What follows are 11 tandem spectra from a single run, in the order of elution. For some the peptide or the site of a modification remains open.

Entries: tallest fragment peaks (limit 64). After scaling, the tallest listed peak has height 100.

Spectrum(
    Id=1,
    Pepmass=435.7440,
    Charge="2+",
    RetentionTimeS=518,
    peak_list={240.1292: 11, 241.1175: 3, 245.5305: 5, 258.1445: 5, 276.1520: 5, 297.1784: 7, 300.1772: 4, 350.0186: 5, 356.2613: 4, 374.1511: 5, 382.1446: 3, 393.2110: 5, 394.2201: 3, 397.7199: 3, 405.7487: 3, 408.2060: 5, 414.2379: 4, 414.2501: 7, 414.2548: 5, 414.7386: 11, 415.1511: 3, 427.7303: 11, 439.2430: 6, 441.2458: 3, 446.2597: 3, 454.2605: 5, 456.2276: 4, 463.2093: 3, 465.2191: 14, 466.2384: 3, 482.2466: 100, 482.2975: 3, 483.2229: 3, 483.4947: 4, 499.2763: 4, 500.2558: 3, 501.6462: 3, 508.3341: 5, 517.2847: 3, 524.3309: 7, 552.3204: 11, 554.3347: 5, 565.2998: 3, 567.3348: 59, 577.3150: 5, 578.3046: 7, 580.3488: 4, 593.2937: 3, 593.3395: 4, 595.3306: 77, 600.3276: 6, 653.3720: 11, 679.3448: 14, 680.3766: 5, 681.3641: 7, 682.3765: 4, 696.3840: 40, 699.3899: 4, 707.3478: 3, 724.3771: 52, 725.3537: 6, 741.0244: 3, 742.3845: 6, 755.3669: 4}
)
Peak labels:
276.1520: y2
446.2597: y4
600.3276: y6
482.2466: b5
595.3306: b6
724.3771: b7
258.1445: y2-H2O
408.2060: b4-NH3
465.2191: b5-NH3
577.3150: b6-H2O
578.3046: b6-NH3
707.3478: b7-NH3
300.1772: a3
567.3348: a6
Assignment: (carb)-ARGPGLEK (prob. 90%)

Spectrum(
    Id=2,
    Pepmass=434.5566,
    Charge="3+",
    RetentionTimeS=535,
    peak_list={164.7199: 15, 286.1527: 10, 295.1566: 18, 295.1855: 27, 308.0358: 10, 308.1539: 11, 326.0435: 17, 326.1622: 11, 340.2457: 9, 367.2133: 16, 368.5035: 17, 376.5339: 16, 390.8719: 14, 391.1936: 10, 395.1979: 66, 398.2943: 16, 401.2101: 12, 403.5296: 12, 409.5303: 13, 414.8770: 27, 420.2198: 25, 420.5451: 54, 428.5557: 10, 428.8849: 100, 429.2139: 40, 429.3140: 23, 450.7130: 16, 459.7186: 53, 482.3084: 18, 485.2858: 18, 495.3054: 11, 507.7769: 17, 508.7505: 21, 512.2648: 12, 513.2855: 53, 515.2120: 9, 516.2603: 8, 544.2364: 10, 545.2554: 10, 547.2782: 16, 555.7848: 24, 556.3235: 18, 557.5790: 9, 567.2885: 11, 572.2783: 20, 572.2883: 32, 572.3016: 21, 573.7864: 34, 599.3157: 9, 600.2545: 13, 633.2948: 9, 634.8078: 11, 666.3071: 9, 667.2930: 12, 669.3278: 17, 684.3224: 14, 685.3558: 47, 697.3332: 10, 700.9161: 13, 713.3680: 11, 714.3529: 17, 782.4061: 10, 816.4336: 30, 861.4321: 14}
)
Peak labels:
295.1566: y4(2+)
395.1979: y6(2+)
459.7186: y7(2+)
516.2603: y8(2+)
513.2855: b4
713.3680: b6
286.1527: y2-H2O
572.2783: y4-NH3
450.7130: y7-H2O(2+)
367.2133: b3-NH3
567.2885: b5-NH3
485.2858: a4
428.5557: precursor-H2O(3+)
428.8849: precursor-NH3(3+)
544.2364: int. EERE
Assignment: (carb)-ARLEAEERER (prob. 35%)

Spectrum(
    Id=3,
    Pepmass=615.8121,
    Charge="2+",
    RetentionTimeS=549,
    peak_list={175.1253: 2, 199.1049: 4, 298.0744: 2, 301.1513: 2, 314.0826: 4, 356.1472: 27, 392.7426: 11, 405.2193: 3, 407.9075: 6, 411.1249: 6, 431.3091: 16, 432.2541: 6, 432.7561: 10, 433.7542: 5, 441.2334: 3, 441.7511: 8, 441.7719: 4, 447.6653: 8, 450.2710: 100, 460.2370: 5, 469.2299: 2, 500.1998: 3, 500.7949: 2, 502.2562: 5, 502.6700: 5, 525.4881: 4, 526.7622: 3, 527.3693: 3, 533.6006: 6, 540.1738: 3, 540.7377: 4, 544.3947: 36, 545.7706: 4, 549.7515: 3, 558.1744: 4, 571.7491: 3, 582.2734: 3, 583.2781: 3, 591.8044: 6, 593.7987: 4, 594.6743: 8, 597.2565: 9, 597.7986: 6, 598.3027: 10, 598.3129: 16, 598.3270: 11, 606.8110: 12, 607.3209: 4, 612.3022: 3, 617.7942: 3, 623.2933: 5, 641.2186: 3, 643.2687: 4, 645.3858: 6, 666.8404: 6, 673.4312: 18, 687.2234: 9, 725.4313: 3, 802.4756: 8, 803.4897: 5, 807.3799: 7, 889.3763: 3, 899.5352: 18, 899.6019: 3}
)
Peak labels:
431.3091: y3
544.3947: y4
673.4312: y5
802.4756: y6
899.5352: y7
450.2710: y7(2+)
500.7949: y8(2+)
687.2234: b6
527.3693: y4-NH3
392.7426: y6-H2O(2+)
441.7511: y7-NH3(2+)
314.0826: b3-H2O
540.1738: b5-H2O
606.8110: precursor-H2O(2+)
356.1472: int. PEE
469.2299: int. PEEI
Assignment: C(pyrocam)STPEEIKKR (prob. 75%)

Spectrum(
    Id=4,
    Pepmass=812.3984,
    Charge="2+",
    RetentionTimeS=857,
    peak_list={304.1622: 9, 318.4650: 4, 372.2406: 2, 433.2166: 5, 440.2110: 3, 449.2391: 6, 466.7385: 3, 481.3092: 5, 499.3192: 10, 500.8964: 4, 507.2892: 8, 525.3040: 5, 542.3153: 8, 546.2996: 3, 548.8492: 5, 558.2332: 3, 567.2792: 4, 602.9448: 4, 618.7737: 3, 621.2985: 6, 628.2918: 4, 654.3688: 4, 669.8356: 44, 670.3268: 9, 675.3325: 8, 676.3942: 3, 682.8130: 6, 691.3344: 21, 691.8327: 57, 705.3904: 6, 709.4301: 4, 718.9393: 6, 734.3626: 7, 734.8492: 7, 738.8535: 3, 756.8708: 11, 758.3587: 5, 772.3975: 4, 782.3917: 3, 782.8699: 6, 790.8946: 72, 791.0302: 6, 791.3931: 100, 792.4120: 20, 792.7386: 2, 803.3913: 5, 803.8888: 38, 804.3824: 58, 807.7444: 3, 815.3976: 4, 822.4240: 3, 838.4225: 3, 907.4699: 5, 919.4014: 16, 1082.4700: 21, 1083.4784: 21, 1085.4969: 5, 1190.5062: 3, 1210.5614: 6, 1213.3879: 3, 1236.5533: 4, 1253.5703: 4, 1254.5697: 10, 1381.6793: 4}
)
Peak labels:
304.1622: y2
675.3325: y5
804.3824: y6
919.4014: y7
1082.4700: y8
1210.5614: y9
669.8356: y10(2+)
734.3626: y11(2+)
705.3904: b5
525.3040: b4-NH3
803.3913: precursor-H2O(2+)
803.8888: precursor-NH3(2+)
1083.4784: y8 13C
Assignment: (carb)-IEKKYDEELEER (prob. 65%) / IEKK(carb)YDEELEER (prob. 15%) / IEK(carb)KYDEELEER (prob. 5%)
The fragments leave the site open.

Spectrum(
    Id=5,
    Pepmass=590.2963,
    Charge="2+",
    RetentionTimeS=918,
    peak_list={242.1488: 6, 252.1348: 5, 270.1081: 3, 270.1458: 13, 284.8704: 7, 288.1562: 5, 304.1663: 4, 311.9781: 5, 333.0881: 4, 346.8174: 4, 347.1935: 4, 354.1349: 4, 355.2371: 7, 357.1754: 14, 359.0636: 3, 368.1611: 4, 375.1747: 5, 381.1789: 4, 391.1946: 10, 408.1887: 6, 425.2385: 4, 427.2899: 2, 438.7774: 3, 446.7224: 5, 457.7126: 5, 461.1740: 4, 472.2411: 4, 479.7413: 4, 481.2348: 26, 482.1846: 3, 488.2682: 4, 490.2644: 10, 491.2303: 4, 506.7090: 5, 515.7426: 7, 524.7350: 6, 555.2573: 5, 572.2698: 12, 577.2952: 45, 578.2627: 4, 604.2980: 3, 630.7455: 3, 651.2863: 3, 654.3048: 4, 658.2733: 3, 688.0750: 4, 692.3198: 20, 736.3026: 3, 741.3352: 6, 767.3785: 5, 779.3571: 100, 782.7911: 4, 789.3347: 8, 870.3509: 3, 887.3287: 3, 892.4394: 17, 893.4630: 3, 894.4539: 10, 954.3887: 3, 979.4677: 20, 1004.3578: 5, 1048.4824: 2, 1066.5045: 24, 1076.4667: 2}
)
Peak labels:
304.1663: y2
391.1946: y3
490.2644: y4
577.2952: y5
692.3198: y6
779.3571: y7
892.4394: y8
446.7224: y8(2+)
979.4677: y9
1066.5045: y10
288.1562: b3
488.2682: b5
381.1789: y7-H2O(2+)
481.2348: y9-H2O(2+)
1048.4824: y10-H2O
270.1458: b3-H2O
Assignment: LSSLSDSVSER (prob. 75%)

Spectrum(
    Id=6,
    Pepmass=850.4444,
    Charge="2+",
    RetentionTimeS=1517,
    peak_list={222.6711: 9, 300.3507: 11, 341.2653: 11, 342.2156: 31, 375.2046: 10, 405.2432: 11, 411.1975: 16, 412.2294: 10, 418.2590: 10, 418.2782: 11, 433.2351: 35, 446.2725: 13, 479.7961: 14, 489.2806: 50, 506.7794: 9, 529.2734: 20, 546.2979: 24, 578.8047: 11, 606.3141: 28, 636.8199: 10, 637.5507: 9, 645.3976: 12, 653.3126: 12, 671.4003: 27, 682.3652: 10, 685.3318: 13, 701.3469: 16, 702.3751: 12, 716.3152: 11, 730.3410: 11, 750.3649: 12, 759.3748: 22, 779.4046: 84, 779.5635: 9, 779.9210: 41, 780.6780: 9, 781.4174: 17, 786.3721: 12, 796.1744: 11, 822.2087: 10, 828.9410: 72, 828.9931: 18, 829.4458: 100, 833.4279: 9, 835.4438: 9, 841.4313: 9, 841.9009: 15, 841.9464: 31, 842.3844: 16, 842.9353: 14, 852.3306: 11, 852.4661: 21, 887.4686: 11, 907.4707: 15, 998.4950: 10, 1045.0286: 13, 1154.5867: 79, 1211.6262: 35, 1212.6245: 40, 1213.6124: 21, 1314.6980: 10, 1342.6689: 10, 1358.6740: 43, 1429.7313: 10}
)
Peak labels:
759.3748: y9
529.2734: y12(2+)
1154.5867: y13
1211.6262: y14
606.3141: y14(2+)
1358.6740: y15
1429.7313: y16
779.4046: y17(2+)
342.2156: b3
489.2806: b4
546.2979: b5
1213.6124: b13
412.2294: y4-H2O
685.3318: y8-NH3
682.3652: b7-H2O
841.4313: precursor-H2O(2+)
841.9464: precursor-NH3(2+)
1212.6245: y14 13C
Assignment: (carb)-VKAFGPGLQGGSAGSPAR (prob. 40%)

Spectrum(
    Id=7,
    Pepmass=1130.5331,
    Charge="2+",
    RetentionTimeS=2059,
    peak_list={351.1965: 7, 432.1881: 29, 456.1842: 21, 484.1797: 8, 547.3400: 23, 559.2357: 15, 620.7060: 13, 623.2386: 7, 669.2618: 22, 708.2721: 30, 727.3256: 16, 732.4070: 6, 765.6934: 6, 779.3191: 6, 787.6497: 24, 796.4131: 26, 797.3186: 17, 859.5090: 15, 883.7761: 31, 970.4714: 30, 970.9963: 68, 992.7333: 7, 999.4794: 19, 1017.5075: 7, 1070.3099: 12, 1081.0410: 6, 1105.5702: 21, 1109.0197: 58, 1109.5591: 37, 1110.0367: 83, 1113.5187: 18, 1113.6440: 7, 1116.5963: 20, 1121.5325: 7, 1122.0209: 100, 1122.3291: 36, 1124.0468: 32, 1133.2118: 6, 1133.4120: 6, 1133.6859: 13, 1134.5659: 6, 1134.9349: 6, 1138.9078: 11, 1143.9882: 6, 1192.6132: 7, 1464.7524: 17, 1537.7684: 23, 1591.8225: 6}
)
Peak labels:
859.5090: y8
1105.5702: y10
1192.6132: y11
1591.8225: y16
796.4131: y16(2+)
970.4714: y19(2+)
484.1797: b4
669.2618: b6
797.3186: b8
708.2721: b7-H2O
779.3191: b8-H2O
1121.5325: precursor-H2O(2+)
1122.0209: precursor-NH3(2+)
Assignment: (carb)-GYGYGQGAGTLSMDKGESLGIR (prob. 35%)

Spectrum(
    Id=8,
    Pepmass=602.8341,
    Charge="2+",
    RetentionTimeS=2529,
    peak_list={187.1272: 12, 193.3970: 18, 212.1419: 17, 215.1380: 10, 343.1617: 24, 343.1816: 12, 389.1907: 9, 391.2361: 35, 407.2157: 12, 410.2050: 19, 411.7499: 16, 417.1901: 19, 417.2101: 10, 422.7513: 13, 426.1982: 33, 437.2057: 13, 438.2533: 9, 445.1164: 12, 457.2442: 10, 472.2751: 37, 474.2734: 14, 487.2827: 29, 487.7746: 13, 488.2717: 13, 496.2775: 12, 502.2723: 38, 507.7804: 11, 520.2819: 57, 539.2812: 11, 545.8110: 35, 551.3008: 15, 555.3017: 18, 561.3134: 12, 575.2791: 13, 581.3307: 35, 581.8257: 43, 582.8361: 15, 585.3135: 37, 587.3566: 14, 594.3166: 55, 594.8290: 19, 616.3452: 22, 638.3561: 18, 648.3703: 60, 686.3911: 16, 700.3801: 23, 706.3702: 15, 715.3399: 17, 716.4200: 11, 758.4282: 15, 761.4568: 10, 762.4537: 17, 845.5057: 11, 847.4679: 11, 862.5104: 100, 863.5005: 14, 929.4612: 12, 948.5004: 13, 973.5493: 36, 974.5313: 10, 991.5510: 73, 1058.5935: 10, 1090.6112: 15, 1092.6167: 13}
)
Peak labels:
391.2361: y3
520.2819: y4
648.3703: y5
761.4568: y6
862.5104: y7
991.5510: y8
496.2775: y8(2+)
1090.6112: y9
545.8110: y9(2+)
343.1617: b3
502.2723: y4-H2O
422.7513: y7-H2O(2+)
973.5493: y8-H2O
974.5313: y8-NH3
487.7746: y8-NH3(2+)
426.1982: b4-H2O
539.2812: b5-H2O
594.3166: precursor-NH3(2+)
215.1380: int. TL
472.2751: int. ETLK
488.2717: y8-NH3(2+) 13C
Assignment: (carb)-AVETLKEMIK (prob. 85%)

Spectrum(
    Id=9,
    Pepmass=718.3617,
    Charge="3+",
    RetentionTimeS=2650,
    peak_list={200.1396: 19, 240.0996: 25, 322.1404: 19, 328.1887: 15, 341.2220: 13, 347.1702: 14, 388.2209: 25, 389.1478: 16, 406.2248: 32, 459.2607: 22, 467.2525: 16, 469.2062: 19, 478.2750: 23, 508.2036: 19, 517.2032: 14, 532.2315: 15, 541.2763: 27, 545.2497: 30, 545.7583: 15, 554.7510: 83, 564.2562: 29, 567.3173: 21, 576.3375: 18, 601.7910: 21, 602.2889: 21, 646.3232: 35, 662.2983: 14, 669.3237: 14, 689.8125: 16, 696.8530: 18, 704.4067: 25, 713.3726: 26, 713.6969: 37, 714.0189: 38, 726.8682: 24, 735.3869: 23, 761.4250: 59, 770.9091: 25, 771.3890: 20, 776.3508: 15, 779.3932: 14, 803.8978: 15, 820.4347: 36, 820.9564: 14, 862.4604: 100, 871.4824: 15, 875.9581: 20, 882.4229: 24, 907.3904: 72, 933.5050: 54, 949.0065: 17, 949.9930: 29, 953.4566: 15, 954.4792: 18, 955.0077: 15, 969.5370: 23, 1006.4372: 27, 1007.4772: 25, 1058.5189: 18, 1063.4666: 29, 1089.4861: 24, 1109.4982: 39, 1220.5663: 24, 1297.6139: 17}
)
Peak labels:
406.2248: y4
576.3375: y6
704.4067: y7
761.4250: y8
862.4604: y9
933.5050: y10
467.2525: y10(2+)
949.0065: y19(2+)
564.2562: b5
776.3508: b7
907.3904: b8
1006.4372: b9
1220.5663: b11
646.3232: b12(2+)
953.4566: b19(2+)
388.2209: y4-H2O
459.2607: y5-H2O
1089.4861: b10-H2O
545.2497: b10-H2O(2+)
601.7910: b11-H2O(2+)
602.2889: b11-H2O(2+) 13C
Assignment: C(pyrocam)LAVHPDMVTIATGQVAGTTK (prob. 70%)

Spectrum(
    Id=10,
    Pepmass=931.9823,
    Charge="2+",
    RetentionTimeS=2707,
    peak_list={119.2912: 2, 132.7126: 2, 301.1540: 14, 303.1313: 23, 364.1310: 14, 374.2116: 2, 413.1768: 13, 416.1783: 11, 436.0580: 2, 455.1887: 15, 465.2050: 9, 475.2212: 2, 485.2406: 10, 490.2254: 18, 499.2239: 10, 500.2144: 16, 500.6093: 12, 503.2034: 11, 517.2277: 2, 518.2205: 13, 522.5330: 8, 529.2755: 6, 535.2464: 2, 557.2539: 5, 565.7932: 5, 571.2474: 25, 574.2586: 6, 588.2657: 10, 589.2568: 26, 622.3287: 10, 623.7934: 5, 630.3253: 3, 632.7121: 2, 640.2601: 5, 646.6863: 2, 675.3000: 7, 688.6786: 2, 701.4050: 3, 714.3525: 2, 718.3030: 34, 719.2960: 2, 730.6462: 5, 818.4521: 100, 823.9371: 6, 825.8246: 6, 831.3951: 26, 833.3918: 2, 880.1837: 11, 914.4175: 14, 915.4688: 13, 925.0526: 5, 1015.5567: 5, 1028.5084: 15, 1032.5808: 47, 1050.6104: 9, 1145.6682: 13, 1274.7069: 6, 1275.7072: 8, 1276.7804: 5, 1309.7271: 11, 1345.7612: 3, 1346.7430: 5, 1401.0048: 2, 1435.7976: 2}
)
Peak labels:
374.2116: y3
622.3287: y5
818.4521: y7
1032.5808: y9
1145.6682: y10
1274.7069: y11
1345.7612: y12
303.1313: b3
518.2205: b5
589.2568: b6
718.3030: b7
831.3951: b8
1015.5567: y9-NH3
413.1768: b4-H2O
500.2144: b5-H2O
571.2474: b6-H2O
914.4175: b9-H2O
1028.5084: b10-NH3
490.2254: a5
416.1783: int. QSAE
1275.7072: y11 13C
Assignment: (carb)-SATQSAEITIPVTFQAR (prob. 90%)

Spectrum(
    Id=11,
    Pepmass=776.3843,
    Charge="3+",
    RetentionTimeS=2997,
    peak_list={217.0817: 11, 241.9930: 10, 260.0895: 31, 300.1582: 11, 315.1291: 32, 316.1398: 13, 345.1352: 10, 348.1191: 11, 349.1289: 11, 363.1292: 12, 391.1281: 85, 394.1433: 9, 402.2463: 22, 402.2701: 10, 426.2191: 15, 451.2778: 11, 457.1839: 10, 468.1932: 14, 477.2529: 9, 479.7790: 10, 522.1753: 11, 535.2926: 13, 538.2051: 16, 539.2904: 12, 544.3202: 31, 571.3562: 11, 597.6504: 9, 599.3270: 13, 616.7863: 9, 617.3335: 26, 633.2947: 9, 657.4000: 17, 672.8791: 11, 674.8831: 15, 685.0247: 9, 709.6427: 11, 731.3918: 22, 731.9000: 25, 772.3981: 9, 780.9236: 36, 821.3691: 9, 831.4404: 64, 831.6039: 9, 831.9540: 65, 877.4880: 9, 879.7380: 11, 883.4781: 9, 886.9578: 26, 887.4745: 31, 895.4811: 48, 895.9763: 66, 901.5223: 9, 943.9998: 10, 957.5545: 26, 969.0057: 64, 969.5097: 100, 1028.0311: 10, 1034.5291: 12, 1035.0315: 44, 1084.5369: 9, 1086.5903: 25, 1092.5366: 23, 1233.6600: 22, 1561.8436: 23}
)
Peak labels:
402.2463: y3
544.3202: y5
657.4000: y6
957.5545: y9
1086.5903: y10
1233.6600: y11
617.3335: y11(2+)
731.3918: y13(2+)
780.9236: y14(2+)
831.4404: y15(2+)
895.4811: y16(2+)
969.0057: y17(2+)
1034.5291: y18(2+)
260.0895: b2
391.1281: b3
538.2051: b4
535.2926: y10-NH3(2+)
772.3981: y14-NH3(2+)
886.9578: y16-NH3(2+)
363.1292: a3
300.1582: int. DLA
394.1433: int. DMF
731.9000: y13(2+) 13C
895.9763: y16(2+) 13C
969.5097: y17(2+) 13C
Assignment: (carb)-TDMFQTVDLFEGKDLAAVQR (prob. 85%)

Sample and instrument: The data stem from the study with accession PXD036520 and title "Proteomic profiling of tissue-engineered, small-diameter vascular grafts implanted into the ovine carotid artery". The sample was prepared from Ovis aries. Peptides were generated by digestion with trypsin. The instrument in this experiment was timsTOF Pro.